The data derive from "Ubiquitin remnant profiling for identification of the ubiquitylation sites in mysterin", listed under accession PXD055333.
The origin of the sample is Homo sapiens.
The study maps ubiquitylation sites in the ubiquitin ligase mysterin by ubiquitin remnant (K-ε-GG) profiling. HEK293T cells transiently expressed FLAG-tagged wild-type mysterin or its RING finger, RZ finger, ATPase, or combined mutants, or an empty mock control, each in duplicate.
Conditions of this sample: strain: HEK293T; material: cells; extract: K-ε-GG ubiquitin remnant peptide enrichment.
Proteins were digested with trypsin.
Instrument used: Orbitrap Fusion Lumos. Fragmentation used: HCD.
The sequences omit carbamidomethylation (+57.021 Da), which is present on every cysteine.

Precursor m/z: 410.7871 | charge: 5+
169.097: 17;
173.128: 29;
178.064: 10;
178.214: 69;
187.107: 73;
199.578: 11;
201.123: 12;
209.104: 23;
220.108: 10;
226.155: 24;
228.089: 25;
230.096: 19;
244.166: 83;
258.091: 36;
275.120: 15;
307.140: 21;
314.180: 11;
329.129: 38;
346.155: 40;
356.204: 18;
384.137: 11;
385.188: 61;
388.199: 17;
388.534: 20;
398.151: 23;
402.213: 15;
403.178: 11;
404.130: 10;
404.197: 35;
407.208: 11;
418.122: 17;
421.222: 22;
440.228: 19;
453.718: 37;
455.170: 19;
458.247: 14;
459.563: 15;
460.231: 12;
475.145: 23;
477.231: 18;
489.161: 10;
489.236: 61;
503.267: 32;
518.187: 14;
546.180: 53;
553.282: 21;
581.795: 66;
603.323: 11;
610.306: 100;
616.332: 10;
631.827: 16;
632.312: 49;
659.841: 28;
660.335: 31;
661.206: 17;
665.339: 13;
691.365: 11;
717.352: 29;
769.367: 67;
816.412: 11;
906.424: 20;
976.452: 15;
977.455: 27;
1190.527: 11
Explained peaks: {"610.306": "y9^2", "244.166": "y2", "769.367": "y6", "489.236": "y8^2", "385.188": "y6^2", "546.180": "b5", "632.312": "y5", "329.129": "b3", "453.718": "y7^2", "258.091": "internal PC", "404.197": "y3", "503.267": "y4", "717.352": "y11^2", "659.841": "y10^2", "977.455": "y8", "226.155": "y2-18", "475.145": "internal PCCG", "209.104": "internal AH", "906.424": "y7", "440.228": "y10^3", "230.096": "internal PC-28", "169.097": "b2", "418.122": "internal PCC", "661.206": "internal PCCGAD", "518.187": "a5", "407.208": "y9^3", "489.161": "b4"}
Best hit: APCCGADVK[GG]AHHEVCPK
Chance of being right: 99%
Could also be: nothing close
Molecular formula: C83H132N28O27S3
Calculated monoisotopic mass: 2048.8979 Da
Error: +0.6 ppm
Matched intensity: 55%
Observed mass: 2048.899 Da
Residues whose order the peaks leave open: A1-P2, P16-K17